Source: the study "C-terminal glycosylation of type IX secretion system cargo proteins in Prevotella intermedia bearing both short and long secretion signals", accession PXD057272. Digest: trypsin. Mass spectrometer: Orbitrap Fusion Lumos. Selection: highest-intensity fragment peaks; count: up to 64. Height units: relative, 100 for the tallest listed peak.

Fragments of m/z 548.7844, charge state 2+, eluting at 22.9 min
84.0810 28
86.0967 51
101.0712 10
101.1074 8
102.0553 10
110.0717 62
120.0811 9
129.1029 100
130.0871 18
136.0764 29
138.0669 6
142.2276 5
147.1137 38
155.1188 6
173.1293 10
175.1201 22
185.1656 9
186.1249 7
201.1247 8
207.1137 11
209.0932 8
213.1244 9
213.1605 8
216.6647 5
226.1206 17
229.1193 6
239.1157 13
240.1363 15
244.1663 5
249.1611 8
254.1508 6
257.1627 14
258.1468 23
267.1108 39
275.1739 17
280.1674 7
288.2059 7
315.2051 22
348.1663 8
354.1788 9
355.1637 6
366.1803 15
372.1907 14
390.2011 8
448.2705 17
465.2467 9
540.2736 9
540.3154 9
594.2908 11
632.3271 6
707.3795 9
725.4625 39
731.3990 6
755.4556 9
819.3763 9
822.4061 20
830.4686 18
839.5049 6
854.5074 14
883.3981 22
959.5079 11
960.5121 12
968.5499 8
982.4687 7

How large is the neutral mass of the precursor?
In daltons, 1095.554, from (m/z − 1.00728) × 2.

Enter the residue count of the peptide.
It has 9 residues.

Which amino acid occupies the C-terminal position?
K (lysine).

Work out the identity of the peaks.
imm(K-NH3) 84.0810
imm(L/I) 86.0967
imm(Q) 101.0712
imm(K) 101.1074
imm(E) 102.0553
imm(H) 110.0717
y(1)-H2O 129.1029
y(1)-NH3 130.0871
y(1) 147.1137
int EV-CO 201.1247
int EV 229.1193
a(2) 239.1157
y(2)-H2O 257.1627
y(2)-NH3 258.1468
b(2) 267.1108
y(2) 275.1739
b(3)-H2O 348.1663
b(3) 366.1803
y(3)-H2O 372.1907
y(3) 390.2011
b(4) 465.2467
p-NH3(2+) 540.2736
b(5) 594.2908
y(5) 632.3271
b(6) 707.3795
y(6) 731.3990
b(7) 822.4061
y(7) 830.4686
y(8) 959.5079
y(8) iso1 960.5121

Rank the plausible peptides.
HEVVELDQK
Reliability: very strong
Could also be: nothing close